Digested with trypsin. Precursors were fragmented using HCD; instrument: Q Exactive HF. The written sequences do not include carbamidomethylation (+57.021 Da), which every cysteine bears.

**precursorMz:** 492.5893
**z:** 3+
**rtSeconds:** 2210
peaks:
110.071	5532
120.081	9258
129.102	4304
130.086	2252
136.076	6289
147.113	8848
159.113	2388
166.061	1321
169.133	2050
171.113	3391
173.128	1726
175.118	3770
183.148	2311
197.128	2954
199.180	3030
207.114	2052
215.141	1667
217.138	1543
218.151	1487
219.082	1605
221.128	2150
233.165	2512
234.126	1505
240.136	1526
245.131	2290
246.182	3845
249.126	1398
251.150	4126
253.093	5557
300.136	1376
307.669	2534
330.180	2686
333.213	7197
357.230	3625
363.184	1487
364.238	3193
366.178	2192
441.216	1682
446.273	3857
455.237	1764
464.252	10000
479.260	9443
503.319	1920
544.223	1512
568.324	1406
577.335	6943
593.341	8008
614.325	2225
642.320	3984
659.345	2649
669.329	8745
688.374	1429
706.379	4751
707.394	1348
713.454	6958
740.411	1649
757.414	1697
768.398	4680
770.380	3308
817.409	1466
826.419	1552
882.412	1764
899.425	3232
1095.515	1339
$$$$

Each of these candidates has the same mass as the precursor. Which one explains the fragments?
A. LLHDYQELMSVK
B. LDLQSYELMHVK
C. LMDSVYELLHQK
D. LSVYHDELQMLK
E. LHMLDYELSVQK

A fits best. Matched b and y ions per candidate: 12 for A, 2 for B, 2 for C, 1 for D and 2 for E.

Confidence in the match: highly likely
Peak assignments: 147.113: y1; 246.182: y2; 333.213: y3; 464.252: y4; 577.335: y5; 706.379: y6; 364.238: b3; 479.260: b4; 240.136: b4++; 642.320: b5; 770.380: b6; 899.425: b7; 129.102: y1-H2O; 130.086: y1-NH3; 688.374: y6-H2O; 817.409: y7-NH3; 1095.515: y9-NH3; 882.412: b7-NH3; 441.216: b7-H2O++; 199.180: a2; 614.325: a5; 217.138: internal LM-CO; 245.131: internal LM; 251.150: internal LH; 253.093: internal HD; 366.178: internal LHD; 110.071: imm H; 136.076: imm Y